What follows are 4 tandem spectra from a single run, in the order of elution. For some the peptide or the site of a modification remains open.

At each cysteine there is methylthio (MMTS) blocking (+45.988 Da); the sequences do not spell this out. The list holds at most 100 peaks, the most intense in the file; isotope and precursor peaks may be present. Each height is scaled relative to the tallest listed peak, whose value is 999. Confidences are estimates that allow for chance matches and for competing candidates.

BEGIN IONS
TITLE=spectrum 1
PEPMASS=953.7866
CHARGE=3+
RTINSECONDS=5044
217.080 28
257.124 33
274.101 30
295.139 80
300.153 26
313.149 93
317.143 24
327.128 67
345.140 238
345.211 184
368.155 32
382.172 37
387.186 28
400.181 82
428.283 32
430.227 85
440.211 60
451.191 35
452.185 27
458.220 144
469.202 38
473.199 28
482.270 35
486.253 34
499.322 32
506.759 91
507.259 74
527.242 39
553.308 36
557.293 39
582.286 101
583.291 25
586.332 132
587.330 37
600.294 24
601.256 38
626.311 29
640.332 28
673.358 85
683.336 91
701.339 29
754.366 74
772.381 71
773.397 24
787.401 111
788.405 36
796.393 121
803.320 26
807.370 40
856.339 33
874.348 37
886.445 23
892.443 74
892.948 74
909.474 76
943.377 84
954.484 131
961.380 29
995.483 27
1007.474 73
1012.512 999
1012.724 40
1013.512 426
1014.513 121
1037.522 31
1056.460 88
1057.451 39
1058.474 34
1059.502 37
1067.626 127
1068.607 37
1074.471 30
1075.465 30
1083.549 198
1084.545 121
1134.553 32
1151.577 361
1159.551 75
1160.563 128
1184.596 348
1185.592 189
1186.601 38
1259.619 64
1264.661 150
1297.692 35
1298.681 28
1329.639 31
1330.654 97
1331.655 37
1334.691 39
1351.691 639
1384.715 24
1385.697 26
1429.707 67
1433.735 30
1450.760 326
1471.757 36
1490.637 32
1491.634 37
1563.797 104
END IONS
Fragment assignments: y5 = 586.332; y6 +S = 673.358; y7 +N = 787.401; y9 +PQ = 1012.512; y9 2+ = 506.759; y10 +A = 1083.549; y11 +T = 1184.596; y12 +I = 1297.692; y13 +S = 1384.715; y14 +S = 1471.757; y17 2+ +PSQ = 892.443; b2 +SE = 217.080; b3 +Q = 345.140; b4 +Q = 473.199; b5 +Q = 601.256; b7 +SD = 803.320; b8 +A = 874.348; b9 +S = 961.380; b10 +I = 1074.471; y9-NH3 = 995.483; y12-H2O 2+ = 640.332; b3-H2O = 327.128; b8-H2O = 856.339; b9-H2O = 943.377; b10-H2O = 1056.460; a3 = 317.143; int. SDA = 274.101; int. PSQ-H2O = 295.139; int. PSQ = 313.149; int. DASI = 387.186; int. PSQS = 400.181; int. PSQSSI = 600.294; y9 2+ isotope = 507.259; y5 isotope = 587.330; y7 isotope = 788.405; y17 2+ isotope = 892.948; y9 isotope = 1013.512; y9 2nd isotope = 1014.513; b10 isotope = 1075.465; y10 isotope = 1084.545; y11 isotope = 1185.592; y11 2nd isotope = 1186.601
Sequence: SEQQQSDASIPSQSSITAPQNSPSNLR at M+2
Estimated confidence: 85%
Alternatives: SEQQQSDASIPSQ(deam)SSITAPQNSPSNLR at M+1 [5%]
The 1 Da shift has two readings: isotope or deamidation.
Cleavages seen: 17 of 26 | Measured neutral mass: 2858.338 Da (M+2 peak)

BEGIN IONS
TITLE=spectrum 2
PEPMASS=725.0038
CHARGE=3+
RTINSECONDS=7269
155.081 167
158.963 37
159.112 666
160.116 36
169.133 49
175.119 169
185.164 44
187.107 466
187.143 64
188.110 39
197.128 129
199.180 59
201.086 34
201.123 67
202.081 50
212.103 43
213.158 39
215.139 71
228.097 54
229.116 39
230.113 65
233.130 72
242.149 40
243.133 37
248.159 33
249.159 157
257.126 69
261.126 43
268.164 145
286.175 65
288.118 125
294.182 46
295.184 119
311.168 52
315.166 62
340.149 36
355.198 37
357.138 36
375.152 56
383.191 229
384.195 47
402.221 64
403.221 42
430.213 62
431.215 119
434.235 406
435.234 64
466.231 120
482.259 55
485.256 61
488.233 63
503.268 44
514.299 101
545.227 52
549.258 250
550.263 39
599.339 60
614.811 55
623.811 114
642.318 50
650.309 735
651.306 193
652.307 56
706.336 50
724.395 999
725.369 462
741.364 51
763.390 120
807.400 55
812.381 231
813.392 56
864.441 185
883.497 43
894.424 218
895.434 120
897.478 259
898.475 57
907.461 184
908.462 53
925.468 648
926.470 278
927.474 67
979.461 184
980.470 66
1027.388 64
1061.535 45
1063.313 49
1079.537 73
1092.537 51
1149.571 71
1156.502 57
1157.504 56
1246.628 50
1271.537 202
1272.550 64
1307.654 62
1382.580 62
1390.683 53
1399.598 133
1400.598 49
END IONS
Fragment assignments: y2 +TK = 248.159; y4 +YA = 482.259; y7 +TSH = 807.400; y8 +S = 894.424; y10 +CI = 1156.502; y11 +D = 1271.537; y12 +Q = 1399.598; b2 +SV = 187.107; b3 +V = 286.175; y12-NH3 = 1382.580; b3-H2O = 268.164; b4-H2O = 355.198; a2 = 159.112; int. SAE = 288.118; int. SSAE = 375.152; a2 isotope = 160.116; b2 isotope = 188.110; y8 isotope = 895.434; y10 isotope = 1157.504; y11 isotope = 1272.550; y12 isotope = 1400.598
Sequence: SVVSSAELQDCISTSHYATK at M+1
Estimated confidence: 90%
Alternatives: none close
Cleavages seen: 9 of 19 | Measured neutral mass: 2171.990 Da (M+1 peak)

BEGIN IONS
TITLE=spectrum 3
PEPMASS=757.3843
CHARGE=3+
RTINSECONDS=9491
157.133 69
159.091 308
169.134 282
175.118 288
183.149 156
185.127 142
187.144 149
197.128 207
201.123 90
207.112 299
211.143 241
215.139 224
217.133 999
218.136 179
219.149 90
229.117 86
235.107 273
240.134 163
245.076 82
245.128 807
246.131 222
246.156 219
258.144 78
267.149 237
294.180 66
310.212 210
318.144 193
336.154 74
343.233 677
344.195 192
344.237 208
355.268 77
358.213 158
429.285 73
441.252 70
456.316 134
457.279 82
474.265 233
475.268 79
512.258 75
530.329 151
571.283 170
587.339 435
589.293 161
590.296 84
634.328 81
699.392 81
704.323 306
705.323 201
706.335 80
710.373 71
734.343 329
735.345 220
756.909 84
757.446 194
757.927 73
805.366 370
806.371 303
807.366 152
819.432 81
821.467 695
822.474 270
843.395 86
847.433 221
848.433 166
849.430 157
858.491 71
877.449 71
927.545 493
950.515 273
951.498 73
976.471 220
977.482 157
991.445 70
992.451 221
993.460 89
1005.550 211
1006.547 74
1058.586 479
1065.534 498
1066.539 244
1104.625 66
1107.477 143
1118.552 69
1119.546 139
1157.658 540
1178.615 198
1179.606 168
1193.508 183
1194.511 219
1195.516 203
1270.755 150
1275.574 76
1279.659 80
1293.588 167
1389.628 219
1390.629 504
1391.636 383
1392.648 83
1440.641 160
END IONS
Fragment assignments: y3 +PVK = 343.233; y4 +I = 456.316; y5 2+ +M = 294.180; y6 2+ +Q = 358.213; b5 = 571.283; b6 +Y = 734.343; b7 +L = 847.433; b8 +E = 976.471; b11-NH3 = 1275.574; a7 = 819.432; y3 isotope = 344.237; b6 isotope = 735.345; b7 isotope = 848.433; b7 2nd isotope = 849.430; b8 isotope = 977.482
Sequence: RGIDEYLENDSFLQMIPVK at M+3
Estimated confidence: 75%
Alternatives: RGIDEYLEN(deam)DSFLQMIPVK at M+2 [15%]; something else [10%]
The 1 Da shift has two readings: isotope or deamidation.
Measured neutral mass: 2269.131 Da (M+3 peak)

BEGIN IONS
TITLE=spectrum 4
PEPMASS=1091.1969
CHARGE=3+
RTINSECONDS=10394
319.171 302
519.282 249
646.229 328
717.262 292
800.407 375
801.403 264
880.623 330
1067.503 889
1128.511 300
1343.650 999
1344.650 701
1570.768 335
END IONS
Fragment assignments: y3 +GSR = 319.171; y5 +TV = 519.282; y10 = 1067.503; y12 +YL = 1343.650; y14 +NI = 1570.768; b8 = 800.407; y12 isotope = 1344.650
Sequence: TLESGNVVPGGGCVEAALNIYLDNFATTVGSR at M+1
Estimated confidence: 60%
Alternatives: something else [40%]
Measured neutral mass: 3270.569 Da (M+1 peak)

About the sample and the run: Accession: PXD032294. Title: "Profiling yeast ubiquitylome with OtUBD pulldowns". The sample material stems from Saccharomyces cerevisiae. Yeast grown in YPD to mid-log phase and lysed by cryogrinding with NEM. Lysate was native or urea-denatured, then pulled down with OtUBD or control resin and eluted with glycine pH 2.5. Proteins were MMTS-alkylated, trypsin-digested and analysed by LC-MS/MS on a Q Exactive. Conditions of this sample: material: whole cell lysate, affinity pulldown eluate; medium: YPD; time: mid-exponential phase. The enzyme used for digestion was trypsin. The peptides were measured on Q Exactive.